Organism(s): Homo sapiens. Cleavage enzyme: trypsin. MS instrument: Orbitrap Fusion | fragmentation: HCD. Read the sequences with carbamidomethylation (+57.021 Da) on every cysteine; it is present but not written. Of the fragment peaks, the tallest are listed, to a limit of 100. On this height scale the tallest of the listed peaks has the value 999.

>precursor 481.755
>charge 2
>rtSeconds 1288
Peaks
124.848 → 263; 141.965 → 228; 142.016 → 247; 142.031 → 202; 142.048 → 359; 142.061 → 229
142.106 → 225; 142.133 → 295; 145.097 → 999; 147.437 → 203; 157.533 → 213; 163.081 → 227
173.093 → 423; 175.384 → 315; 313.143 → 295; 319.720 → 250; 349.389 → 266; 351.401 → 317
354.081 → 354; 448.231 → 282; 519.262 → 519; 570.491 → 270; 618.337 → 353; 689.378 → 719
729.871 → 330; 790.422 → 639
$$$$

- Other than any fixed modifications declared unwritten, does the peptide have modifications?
  Yes, it carries a SILAC label on K9.

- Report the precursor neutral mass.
  961.495 Da, i.e. (m/z − 1.00728) × 2.

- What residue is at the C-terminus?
  Residue: lysine (K).

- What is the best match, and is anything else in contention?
  1) TATAVAHCK[+4.0251] (confident)

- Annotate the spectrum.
  a2 145.097 | b2 173.093 | y3 448.231 | y4 519.262 | y5 618.337 | y6 689.378 | y7 790.422

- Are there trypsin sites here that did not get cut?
  None were missed.

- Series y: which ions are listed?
  y3, y4, y5, y6 and y7.